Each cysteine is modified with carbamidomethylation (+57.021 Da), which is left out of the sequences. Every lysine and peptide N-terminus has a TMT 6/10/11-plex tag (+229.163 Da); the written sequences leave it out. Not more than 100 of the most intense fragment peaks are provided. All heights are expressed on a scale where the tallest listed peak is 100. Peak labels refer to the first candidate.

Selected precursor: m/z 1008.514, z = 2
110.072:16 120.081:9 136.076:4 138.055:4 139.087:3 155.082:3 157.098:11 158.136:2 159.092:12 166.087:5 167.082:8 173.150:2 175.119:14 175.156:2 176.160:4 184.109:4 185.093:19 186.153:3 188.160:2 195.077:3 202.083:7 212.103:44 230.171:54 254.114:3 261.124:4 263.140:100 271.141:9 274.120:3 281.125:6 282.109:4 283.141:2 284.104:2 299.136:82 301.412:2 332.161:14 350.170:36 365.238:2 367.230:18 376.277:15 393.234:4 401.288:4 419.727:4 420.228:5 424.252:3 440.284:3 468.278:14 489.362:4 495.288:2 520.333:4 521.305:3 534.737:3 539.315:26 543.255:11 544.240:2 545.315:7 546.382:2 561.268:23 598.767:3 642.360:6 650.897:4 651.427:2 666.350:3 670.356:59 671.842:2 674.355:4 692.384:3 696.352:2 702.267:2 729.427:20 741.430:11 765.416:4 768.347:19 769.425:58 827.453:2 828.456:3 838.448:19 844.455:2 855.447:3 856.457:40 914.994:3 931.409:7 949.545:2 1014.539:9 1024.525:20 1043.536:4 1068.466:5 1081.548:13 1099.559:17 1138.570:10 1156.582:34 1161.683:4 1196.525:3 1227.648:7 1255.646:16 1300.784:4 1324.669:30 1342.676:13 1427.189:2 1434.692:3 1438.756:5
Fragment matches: 166.087 (y1); 263.140 (y2); 350.170 (y3); 561.268 (y5); 674.355 (y6); 367.230 (b1); 468.278 (b2); 539.315 (b3); 670.356 (b4); 769.425 (b5); 856.457 (b6); 1099.559 (b8); 1156.582 (b9); 1255.646 (b10); 1342.676 (b11); 671.842 (b11(2+)); 332.161 (y3-H2O); 543.255 (y5-H2O); 544.240 (y5-NH3); 521.305 (b3-H2O); 838.448 (b6-H2O); 1024.525 (b7-H2O); 1081.548 (b8-H2O); 1138.570 (b9-H2O); 1324.669 (b11-H2O); 440.284 (a2); 642.360 (a4); 741.430 (a5); 828.456 (a6); 1227.648 (a10); 157.098 (internal GV); 167.082 (internal SP-H2O); 184.109 (internal PN-CO); 185.093 (internal SP); 202.083 (internal NS); 212.103 (internal PN); 274.120 (internal SW); 281.125 (internal PNS-H2O); 299.136 (internal PNS); 110.072 (immonium H); 120.081 (immonium F); 159.092 (immonium W); 230.171 (intact tag)
Peptide matches:
#1 HTAMVSWGGVSIPNSPF, almost certain
Modifications: only the fixed ones; Theoretical neutral mass: 2015.0138 Da; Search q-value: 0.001; From protein: Filamin-A (FLNA, P21333); Location: 743-759; Specificity: one end was not made by the enzyme; Order taken from the database: W7-G8, P13-N14

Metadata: Material from Homo sapiens was analysed. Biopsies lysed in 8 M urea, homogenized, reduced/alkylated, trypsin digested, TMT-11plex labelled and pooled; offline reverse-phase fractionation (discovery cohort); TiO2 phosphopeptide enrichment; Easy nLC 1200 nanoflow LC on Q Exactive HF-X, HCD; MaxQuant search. Sample details: material: esophageal biopsy; multiplexed: Barrett's esophagus, paired adjacent normal and non-Barrett's control biopsies. The protein sample was treated with trypsin for digestion. MS/MS acquired on Q Exactive HF-X. The software merged each recognised isotope cluster into one peak at charge 1.